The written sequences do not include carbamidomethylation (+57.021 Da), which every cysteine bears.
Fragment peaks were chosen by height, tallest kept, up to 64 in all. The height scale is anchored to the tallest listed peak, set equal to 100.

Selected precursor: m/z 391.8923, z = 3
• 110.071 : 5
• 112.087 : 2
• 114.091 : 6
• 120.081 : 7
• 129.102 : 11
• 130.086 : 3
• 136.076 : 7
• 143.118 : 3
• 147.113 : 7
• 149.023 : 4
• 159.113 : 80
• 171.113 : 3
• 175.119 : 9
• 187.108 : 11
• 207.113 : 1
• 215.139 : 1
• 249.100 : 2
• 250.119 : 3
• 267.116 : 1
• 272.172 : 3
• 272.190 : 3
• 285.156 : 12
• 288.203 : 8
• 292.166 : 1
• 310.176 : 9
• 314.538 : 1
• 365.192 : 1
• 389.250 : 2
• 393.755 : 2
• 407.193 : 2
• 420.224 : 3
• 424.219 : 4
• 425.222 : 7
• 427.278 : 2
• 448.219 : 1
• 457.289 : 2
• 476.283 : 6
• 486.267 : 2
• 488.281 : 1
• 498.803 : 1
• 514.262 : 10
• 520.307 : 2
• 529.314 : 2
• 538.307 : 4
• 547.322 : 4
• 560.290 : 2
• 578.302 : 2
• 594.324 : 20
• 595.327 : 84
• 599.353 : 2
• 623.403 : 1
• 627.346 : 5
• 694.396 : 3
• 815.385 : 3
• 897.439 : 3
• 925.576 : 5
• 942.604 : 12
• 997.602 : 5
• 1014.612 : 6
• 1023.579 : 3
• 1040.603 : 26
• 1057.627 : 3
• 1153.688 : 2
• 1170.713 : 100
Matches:
#1 VREEIASTLR, 90%
Formula: C49H88N16O17 | Share of listed intensity explained: 11% | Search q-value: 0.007 | Neutral mass: 1172.655 Da | Residues the ladder does not order: V1-E4
Explained peaks: 514.262 is b4 | 175.119 is y1 | 288.203 is y2 | 120.081 is b2-NH3^2 | 476.283 is y4 | 627.346 is b5 | 547.322 is y5 | 486.267 is a4 | 529.314 is y5-H2O | 389.250 is y3 | 112.087 is immonium R-NH3 | 599.353 is a5

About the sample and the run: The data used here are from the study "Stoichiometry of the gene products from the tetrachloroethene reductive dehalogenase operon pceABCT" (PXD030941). Protease used: trypsin. Instrument of acquisition: Orbitrap Exploris 480.